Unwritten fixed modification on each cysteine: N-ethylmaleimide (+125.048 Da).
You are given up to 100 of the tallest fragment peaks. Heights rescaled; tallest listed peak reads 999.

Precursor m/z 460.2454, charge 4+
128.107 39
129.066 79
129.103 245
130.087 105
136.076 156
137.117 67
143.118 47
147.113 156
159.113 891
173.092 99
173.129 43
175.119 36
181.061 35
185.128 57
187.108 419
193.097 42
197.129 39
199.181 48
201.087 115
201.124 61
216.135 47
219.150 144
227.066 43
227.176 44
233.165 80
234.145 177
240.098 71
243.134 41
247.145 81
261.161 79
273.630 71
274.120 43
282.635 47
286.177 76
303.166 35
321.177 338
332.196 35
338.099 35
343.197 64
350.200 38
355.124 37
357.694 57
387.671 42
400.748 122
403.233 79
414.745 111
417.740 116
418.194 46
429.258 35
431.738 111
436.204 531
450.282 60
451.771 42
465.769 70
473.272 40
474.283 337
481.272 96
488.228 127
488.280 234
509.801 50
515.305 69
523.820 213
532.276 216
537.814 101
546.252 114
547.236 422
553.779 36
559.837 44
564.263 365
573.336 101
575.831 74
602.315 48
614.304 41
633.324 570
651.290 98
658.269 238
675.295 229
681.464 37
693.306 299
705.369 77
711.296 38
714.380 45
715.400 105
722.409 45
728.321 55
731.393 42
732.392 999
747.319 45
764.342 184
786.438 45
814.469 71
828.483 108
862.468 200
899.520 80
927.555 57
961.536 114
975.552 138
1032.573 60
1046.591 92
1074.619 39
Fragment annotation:
| m/z | ion |
|---|---|
| 436.20 | y4 |
| 547.24 | y5-17 |
| 564.26 | y5 |
| 321.18 | y3 |
| 693.31 | y6 |
| 129.10 | y1-18 |
| 488.28 | b8^2 |
| 675.30 | y6-18 |
| 764.34 | y7 |
| 234.15 | y2 |
| 147.11 | y1 |
| 975.55 | b8 |
| 546.25 | y5-18 |
| 414.75 | b7^2 |
| 828.48 | b7 |
| 130.09 | y1-17 |
| 715.40 | b6 |
| 573.34 | b10^2 |
| 537.81 | b9^2 |
| 173.09 | b3^2 |
| 273.63 | y5-18^2 |
| 602.32 | b5 |
| 216.14 | y2-18 |
| 282.64 | y5^2 |
| 418.19 | y4-18 |
| 747.32 | y7-17 |
| 274.12 | y5-17^2 |
| 473.27 | b4 |
| 1074.62 | b9 |
| 303.17 | y3-18 |
What it could be:
#1 KTDKEIIFVAEQDSSK, firm, 99%
Modifications: none | Precursor error: +3.0 ppm | Share of listed intensity explained: 36% | Backbone bonds with an ion: 13 of 15 | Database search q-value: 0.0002 | Taxon: Drosophila melanogaster | Precursor neutral mass: 1836.952 Da

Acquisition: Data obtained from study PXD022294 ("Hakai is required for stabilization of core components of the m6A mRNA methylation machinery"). The sample comes from Drosophila melanogaster. Sample conditions: strain: S2R+; material: cells; silac mix: Hakai knockdown (heavy) vs lacZ control knockdown (light), forward. The sample was digested using trypsin. Tandem mass spectra were obtained on Q Exactive Plus by means of HCD fragmentation.